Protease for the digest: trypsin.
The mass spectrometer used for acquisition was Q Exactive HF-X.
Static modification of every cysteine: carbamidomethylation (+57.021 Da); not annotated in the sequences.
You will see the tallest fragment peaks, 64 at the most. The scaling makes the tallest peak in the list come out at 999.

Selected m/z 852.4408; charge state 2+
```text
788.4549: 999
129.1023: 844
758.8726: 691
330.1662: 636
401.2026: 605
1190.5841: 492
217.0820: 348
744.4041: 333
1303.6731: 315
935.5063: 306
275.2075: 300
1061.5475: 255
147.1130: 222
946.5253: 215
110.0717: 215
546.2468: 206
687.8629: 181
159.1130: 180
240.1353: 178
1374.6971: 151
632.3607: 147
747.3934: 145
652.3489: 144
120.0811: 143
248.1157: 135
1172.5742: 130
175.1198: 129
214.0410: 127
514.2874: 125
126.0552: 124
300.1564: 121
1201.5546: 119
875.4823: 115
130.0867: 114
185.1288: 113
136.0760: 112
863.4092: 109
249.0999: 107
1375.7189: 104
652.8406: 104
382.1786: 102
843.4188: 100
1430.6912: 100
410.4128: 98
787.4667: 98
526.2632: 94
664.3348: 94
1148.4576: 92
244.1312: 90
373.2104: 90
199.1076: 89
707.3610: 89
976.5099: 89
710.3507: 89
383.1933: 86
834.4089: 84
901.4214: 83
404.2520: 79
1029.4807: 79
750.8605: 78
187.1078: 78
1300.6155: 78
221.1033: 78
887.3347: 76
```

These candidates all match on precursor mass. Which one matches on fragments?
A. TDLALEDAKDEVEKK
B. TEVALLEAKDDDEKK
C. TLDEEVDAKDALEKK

A, i.e. TDLALEDAKDEVEKK. Matched b and y ions stand at 20 for A, 12 for B and 7 for C.

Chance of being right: 99%
Peaks accounted for: 129.1023 is y1-H2O, 130.0867 is y1-NH3, 147.1130 is y1, 185.1288 is int(LA), 217.0820 is b2, 244.1312 is int(KD), 275.2075 is y2, 300.1564 is int(DLA), 330.1662 is b3, 373.2104 is a4, 383.1933 is b4-H2O, 401.2026 is b4, 404.2520 is y3, 514.2874 is b5, 632.3607 is y5, 652.3489 is y11^2+, 687.8629 is y12^2+, 744.4041 is y13^2+, 747.3934 is y6, 875.4823 is y7, 946.5253 is y8, 1061.5475 is y9, 1172.5742 is y10-H2O, 1190.5841 is y10, 1201.5546 is b11, 1300.6155 is b12, 1303.6731 is y11, 1374.6971 is y12